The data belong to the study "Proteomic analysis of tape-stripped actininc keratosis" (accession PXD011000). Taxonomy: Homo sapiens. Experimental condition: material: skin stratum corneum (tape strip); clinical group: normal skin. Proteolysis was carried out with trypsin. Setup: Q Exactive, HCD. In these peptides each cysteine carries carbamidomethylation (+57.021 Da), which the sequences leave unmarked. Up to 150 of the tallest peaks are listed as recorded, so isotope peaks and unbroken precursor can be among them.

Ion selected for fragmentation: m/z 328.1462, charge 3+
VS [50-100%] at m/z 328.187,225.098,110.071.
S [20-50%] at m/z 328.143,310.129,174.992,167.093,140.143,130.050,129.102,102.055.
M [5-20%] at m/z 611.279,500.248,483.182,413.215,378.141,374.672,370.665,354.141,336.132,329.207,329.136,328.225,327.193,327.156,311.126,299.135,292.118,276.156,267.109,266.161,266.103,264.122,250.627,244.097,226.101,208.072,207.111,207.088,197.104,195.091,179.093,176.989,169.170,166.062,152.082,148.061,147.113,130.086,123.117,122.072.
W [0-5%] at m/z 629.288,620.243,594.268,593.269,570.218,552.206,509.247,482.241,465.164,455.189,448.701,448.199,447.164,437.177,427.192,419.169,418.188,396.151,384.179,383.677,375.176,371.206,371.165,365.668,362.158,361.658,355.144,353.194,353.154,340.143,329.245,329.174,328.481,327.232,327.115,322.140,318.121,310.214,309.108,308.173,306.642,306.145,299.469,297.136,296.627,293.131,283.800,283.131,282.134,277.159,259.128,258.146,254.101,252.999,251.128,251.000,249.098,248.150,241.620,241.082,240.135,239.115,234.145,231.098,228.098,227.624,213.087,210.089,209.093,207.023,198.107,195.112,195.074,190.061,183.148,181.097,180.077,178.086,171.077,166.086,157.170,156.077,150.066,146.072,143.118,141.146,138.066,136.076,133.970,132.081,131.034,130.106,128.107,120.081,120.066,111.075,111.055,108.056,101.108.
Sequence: SHEESHKE (firm)
Elemental formula: C39H59N13O17 | Theoretical neutral mass: 981.4152 Da | Precursor mass error: +1.6 ppm | Explained intensity: 46% | From protein: Protein S100-A8 (S100A8, P05109) | Location: 86-93 | Taxon: Homo sapiens
Assignments:
imm(K)	101.108
imm(E)	102.055
imm(H)	110.071
imm(H) M+1	111.075
y1-H2O	130.050
y1	148.061
a2	197.104
a2 M+1	198.107
b2-H2O	207.088
y3^2	207.111
b2	225.098
b2 M+1	226.101
int. HE-CO	239.115
y4-H2O^2	241.620
int. HE-H2O	249.098
y4^2	250.627
y4^2 M+1	251.128
y2-H2O	258.146
y2-NH3	259.128
int. HK	266.161
int. HE	267.109
y2	276.156
y2 M+1	277.159
y7^3	299.135
y7^3 M+1	299.469
y5-H2O^2	306.145
precursor-H2O^3	322.140
precursor^3	328.143
b3-H2O	336.132
int. SHK	353.194
b3	354.141
b3 M+1	355.144
y6-H2O^2	370.665
y6-H2O^2 M+1	371.165
int. HEE-H2O	378.141
int. HEE	396.151
y3	413.215
b7^2	418.188
y7^2	448.199
y7^2 M+1	448.701
a4	455.189
y4-H2O	482.241
b4	483.182
y4	500.248
b5-H2O	552.206
b5	570.218
y5-H2O	611.279
y5	629.288